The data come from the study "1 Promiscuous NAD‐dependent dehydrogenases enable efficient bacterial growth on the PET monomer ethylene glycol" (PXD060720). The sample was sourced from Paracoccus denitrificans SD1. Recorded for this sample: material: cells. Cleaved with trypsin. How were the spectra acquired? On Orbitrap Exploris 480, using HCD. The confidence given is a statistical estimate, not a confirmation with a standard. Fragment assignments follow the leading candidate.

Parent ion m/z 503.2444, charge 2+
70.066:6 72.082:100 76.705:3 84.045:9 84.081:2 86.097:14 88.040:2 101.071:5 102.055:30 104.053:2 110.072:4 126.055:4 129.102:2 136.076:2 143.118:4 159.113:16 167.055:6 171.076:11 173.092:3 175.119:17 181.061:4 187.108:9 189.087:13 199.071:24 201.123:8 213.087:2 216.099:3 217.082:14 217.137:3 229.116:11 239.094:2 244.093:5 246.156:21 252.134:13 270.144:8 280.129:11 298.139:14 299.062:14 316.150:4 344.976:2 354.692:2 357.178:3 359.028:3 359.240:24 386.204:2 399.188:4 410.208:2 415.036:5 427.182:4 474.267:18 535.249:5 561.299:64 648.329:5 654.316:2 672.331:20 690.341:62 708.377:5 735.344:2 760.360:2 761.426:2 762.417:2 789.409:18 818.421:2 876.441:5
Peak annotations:
immonium V 72.082
immonium E-H2O 84.045
immonium L/I 86.097
immonium D 88.040
a1 102.055
internal-SV-CO 159.113
y1 175.119
internal-SV 187.108
a2 189.087
b2-H2O 199.071
internal-VE-CO 201.123
b2 217.082
internal-VE 229.116
y2 246.156
b3-H2O 298.139
b3 316.150
y3 359.240
y7-H2O^2 386.204
b4-H2O 427.182
y4 474.267
y5 561.299
y6-H2O 672.331
y6 690.341
y7 789.409
y8 876.441
Shortlist: {"ESVESDIAR": "99%"}
Chemical formula: C40H68N12O18
Theoretical neutral mass: 1004.4775 Da
Precursor mass error: -3.2 ppm
Matched intensity: 76%
Cleavages seen: 8 of 8
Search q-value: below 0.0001
From protein: Transcriptional regulator, GntR family (Pden_2752, A1B5P2)
Location: 96-104
Organism: Paracoccus denitrificans
Observed mass: 1004.474 Da
Order not shown by the fragments: none